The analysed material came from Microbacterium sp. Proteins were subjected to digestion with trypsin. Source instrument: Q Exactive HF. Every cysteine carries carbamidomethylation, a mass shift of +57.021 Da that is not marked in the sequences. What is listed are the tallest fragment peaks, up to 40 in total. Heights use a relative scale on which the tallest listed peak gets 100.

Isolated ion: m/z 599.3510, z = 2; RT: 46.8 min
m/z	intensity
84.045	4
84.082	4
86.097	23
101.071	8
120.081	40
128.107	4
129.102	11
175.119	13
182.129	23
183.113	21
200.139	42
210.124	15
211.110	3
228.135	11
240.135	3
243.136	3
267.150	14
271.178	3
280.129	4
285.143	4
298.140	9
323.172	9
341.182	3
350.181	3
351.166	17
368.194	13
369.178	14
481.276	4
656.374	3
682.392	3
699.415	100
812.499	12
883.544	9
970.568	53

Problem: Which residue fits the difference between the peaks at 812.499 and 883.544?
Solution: Here the gap is 71.045, a match for alanine (A) with its residue mass of 71.037.

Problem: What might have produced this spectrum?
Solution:
1. QVSALPVSQLR (confidence 99%)

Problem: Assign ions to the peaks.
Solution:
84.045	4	imm. Q-NH3
84.082	4	unknown
86.097	23	imm. L/I
101.071	8	a1
120.081	40	unknown
128.107	4	unknown
129.102	11	unknown
175.119	13	y1
182.129	23	unknown
183.113	21	unknown
200.139	42	a2
210.124	15	b2-H2O
211.110	3	b2-NH3
228.135	11	b2
240.135	3	unknown
243.136	3	unknown
267.150	14	unknown
271.178	3	y2-NH3
280.129	4	unknown
285.143	4	unknown
298.140	9	b3-NH3
323.172	9	unknown
341.182	3	unknown
350.181	3	unknown
351.166	17	unknown
368.194	13	b4-H2O
369.178	14	b4-NH3
481.276	4	b5-H2O
656.374	3	unknown
682.392	3	y6-NH3
699.415	100	y6
812.499	12	y7
883.544	9	y8
970.568	53	y9

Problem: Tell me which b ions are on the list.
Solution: b2.

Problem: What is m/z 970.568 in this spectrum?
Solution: The ion y9 accounts for m/z 970.568: the last 9 residues (SALPVSQLR), charge 1+.

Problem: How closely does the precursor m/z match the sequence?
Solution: Theoretical m/z = 599.3511, thus error = -0.2 ppm.